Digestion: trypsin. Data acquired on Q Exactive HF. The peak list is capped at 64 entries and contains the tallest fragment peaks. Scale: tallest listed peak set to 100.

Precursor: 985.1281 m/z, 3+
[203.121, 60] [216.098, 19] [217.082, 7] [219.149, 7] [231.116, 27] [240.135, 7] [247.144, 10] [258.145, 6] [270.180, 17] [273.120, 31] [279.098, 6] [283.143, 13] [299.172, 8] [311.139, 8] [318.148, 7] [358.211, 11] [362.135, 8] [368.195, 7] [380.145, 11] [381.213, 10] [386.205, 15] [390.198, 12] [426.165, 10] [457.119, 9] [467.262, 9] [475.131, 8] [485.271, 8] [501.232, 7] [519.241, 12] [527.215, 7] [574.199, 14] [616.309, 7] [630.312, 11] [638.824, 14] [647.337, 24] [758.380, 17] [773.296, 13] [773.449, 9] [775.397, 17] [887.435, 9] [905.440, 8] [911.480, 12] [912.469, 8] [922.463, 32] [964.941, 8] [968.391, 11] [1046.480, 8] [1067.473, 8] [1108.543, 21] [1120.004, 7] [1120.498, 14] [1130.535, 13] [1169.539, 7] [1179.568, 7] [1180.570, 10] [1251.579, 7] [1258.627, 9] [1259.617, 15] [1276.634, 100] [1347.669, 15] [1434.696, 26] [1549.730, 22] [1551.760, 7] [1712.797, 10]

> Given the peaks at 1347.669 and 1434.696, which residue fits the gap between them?
Delta = 87.027; match: serine (S) (residue mass 87.032).

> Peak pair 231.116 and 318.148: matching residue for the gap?
gap=87.032; residue=serine (S); residue mass=87.032

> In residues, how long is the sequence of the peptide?
25 residues.

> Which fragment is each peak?
a2+ 203.121
internal SQ 216.098
internal DT 217.082
internal VF-CO 219.149
b2+ 231.116
internal APA 240.135
internal VF 247.144
y2-H2O+ 258.145
internal GLV 270.180
internal SQG 273.120
internal YD 279.098
internal FY-CO 283.143
internal QGL 299.172
internal FY 311.139
b3+ 318.148
internal YDT-H2O 362.135
internal QKE-H2O 368.195
internal YDT 380.145
internal QKE 386.205
y3+ 390.198
internal FYD 426.165
y4-H2O+ 501.232
y4+ 519.241
internal FYDT 527.215
b6+ 616.309
y5-NH3+ 630.312
y10++ 638.824
y5+ 647.337
y6+ 775.397
y7-NH3+ 905.440
y7+ 922.463
y16++ 964.941
y8+ 1108.543
y18++ 1120.004
y18++ M+1 1120.498
y19++ 1169.539
y10-H2O+ 1258.627
y10-NH3+ 1259.617
y10+ 1276.634
y11+ 1347.669
y12+ 1434.696
y13+ 1549.730
y14+ 1712.797

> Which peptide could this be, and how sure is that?
VMSQGLVFYDTYDSAPAWFQKENEK (99%)

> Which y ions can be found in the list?
y3, y4, y5, y6, y7, y8, y10, y11, y12, y13, y14, y16, y18 and y19.

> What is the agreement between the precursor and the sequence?
Referenced to the computed m/z of 985.1286, the error is -0.5 ppm.